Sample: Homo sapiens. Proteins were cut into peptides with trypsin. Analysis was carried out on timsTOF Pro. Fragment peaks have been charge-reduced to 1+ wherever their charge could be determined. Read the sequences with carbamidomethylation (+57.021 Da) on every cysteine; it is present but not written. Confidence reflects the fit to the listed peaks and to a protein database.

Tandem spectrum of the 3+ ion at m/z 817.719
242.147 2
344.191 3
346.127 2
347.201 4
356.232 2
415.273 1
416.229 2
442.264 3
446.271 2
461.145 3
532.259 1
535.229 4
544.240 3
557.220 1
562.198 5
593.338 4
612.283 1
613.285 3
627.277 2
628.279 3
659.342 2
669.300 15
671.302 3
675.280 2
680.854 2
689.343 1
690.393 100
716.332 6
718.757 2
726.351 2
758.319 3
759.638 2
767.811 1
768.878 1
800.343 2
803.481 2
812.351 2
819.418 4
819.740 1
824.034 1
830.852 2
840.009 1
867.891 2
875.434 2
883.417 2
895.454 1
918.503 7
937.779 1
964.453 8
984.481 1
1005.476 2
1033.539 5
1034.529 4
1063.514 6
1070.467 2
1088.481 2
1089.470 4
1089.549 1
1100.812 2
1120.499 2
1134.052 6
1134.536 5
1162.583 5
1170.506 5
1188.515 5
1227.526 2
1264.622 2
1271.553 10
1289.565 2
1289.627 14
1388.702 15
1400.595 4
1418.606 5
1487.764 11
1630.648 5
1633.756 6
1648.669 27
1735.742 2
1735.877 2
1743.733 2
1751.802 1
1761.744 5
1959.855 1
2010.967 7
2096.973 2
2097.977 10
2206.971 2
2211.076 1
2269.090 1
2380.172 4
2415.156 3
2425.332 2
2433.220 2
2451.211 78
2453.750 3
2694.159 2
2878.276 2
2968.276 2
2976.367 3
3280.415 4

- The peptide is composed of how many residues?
  Residues: 21.

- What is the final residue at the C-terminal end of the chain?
  It is arginine (R).

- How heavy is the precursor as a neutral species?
  The calculation (m/z − 1.00728) × 3 returns 2450.135 Da.

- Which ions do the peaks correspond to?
  347.20 → y3 +ATR
446.27 → y4 +V
593.34 → y5 +F
690.39 → y6 +P
803.48 → y7 +I
918.50 → y8 +D
1033.54 → y9 +D
1162.58 → y10 +E
544.24 → b9^2
1188.52 → b10 +T
1289.57 → b11 +T
1418.61 → b12 +E
1648.67 → b14 +DD
1761.74 → b15 +I
1088.48 → b19^2
535.23 → b9-18^2
1170.51 → b10-18
1271.55 → b11-18
1400.60 → b12-18
758.32 → b13-18^2
1630.65 → b14-18
1743.73 → b15-18
346.13 → int(TED)

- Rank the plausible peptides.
  - LVYQHDDSETTEDDIPFVATR (prob. 99%)

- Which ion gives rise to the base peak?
  Assignment for m/z 690.393: y6, i.e. the last 6 residues (PFVATR), charge 1+.

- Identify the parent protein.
  Chondroitin sulfate proteoglycan 4 (CSPG4, Q6UVK1), residues 970 to 990.

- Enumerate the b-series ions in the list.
  b9, b10, b11, b12, b14, b15 and b19.

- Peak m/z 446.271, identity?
  m/z 446.271 is labelled y4, which refers to the last 4 residues (VATR), charge 1+.